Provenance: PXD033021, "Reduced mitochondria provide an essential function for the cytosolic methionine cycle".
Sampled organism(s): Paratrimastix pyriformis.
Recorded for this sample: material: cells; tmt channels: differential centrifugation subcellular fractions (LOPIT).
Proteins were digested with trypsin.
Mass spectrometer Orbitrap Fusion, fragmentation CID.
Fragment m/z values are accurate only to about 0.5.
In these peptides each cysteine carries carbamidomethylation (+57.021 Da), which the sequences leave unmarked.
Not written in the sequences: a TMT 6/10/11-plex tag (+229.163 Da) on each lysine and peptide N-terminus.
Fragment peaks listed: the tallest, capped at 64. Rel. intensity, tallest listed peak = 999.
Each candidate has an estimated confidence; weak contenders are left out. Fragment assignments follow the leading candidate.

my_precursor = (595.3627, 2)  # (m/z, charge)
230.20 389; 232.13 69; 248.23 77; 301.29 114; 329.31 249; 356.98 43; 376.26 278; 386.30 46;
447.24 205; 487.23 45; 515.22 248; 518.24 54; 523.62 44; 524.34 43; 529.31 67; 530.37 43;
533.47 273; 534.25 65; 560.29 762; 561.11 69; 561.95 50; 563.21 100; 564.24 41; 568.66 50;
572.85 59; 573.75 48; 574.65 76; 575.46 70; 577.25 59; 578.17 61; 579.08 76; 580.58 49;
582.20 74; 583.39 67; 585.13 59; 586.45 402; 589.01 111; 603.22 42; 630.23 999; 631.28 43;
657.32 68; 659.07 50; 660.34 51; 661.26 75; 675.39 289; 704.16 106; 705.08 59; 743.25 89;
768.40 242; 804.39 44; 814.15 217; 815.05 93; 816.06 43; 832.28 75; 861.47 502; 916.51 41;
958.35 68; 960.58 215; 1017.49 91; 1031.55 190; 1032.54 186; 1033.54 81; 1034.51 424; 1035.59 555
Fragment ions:
- y1, 376.26
- y2, 447.24
- y3, 560.29
- y4, 675.39
- y5, 804.39
- y6, 861.47
- b2, 386.30
- b3, 515.22
- b4, 630.23
- b5, 743.25
- y4-H2O, 657.32
- a1, 301.29
- a3, 487.23
- b1 or y4-H2O++, 329.31
- prec-H2O++, 586.45
- y3 isotope, 561.11
- b4 isotope, 631.28
Candidates, best first:
1) VGEDIAK, probability 0.99
Theoretical neutral mass: 1188.7120 Da
Intensity explained: 47%
Cleavages seen: 6 of 6
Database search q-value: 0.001
Taxon: Paratrimastix pyriformis
Observed mass: 1188.711 Da